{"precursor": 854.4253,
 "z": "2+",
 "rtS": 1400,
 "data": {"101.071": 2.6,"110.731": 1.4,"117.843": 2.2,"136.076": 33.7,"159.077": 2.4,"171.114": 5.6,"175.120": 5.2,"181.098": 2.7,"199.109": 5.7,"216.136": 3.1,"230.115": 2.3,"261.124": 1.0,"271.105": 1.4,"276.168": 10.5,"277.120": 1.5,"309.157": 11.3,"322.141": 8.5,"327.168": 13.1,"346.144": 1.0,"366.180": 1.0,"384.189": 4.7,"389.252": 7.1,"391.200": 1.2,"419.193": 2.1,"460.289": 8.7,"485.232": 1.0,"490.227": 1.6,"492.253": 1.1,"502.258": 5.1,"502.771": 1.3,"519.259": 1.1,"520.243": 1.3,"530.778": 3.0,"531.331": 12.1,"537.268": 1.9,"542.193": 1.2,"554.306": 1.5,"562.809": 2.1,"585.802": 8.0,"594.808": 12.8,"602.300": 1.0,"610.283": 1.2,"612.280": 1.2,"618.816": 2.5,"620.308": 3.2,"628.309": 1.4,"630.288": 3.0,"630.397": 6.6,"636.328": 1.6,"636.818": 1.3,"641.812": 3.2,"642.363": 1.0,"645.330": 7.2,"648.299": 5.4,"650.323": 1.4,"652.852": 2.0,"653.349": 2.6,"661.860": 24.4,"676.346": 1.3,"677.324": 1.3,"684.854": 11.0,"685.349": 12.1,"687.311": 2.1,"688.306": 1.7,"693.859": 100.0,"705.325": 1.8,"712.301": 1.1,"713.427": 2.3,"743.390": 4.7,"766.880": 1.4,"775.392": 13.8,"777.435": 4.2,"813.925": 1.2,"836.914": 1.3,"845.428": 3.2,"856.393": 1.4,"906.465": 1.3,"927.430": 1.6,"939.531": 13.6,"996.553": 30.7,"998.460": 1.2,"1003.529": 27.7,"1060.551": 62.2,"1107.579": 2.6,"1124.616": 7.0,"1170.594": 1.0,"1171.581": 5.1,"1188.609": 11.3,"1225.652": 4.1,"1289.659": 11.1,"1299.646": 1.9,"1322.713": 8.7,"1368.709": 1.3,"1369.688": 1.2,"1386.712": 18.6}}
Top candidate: TGYPTQGPEM[Oxidation]VAAITR
Conf.: 99%
Could also be: -
Chemical formula: C73H118N20O25S; Mass error: +3.7 ppm; Bonds covered: 13 of 15; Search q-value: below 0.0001; Protein: 2-oxoglutarate ferredoxin oxidoreductase subunit beta (SAMN02745219_02101, A0A1M6HU90); Protein positions: 156-171; Order taken from the database: T1-G2, P8-E9
Assigned peaks: 101.071: immonium Q, 136.076: immonium Y, 159.077: b2, 171.114: internal-VA, 175.120: y1, 181.098: internal-PT-H2O, 199.109: internal-PT, 230.115: internal-TQ, 261.124: internal-YP, 276.168: y2, 309.157: internal-PTQ-H2O, 322.141: b3, 327.168: internal-PTQ, 384.189: internal-PTQG, 389.252: y3, 391.200: a4, 419.193: b4, 460.289: y4, 520.243: b5, 530.778: y10 2+, 531.331: y5, 562.809: y11-CH4SO 2+, 585.802: y11-H2O 2+, 594.808: y11 2+, 610.283: internal-PTQGPE, 620.308: a6, 630.288: b6-H2O, 630.397: y6, 636.328: y12-H2O 2+, 636.818: y12-NH3 2+, 645.330: y12 2+, 648.299: b6, 661.860: y13-CH4SO 2+, 677.324: a7, 684.854: y13-H2O 2+, 685.349: y13-NH3 2+, 687.311: b7-H2O, 693.859: y13 2+, 705.325: b7, 743.390: y14-CH4SO 2+, 766.880: y14-NH3 2+, 775.392: y14 2+, 777.435: y7, 845.428: p-H2O 2+, 939.531: y9-CH4SO, 996.553: y10-CH4SO, 1003.529: y9, 1060.551: y10, 1124.616: y11-CH4SO, 1170.594: y11-H2O, 1171.581: y11-NH3, 1188.609: y11, 1225.652: y12-CH4SO, 1289.659: y12, 1322.713: y13-CH4SO, 1368.709: y13-H2O, 1369.688: y13-NH3, 1386.712: y13

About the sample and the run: The sample material stems from Desulfofundulus sp. TPOSR. Sample details: strain: TPOSR (DSM 110707); genome: GCF_011393055.1; material: cells; treatment: lactate (20 mM) as electron donor; time: mid-exponential phase. Enzyme used for proteolysis: trypsin. How were the spectra acquired? On Orbitrap Exploris 480, using HCD.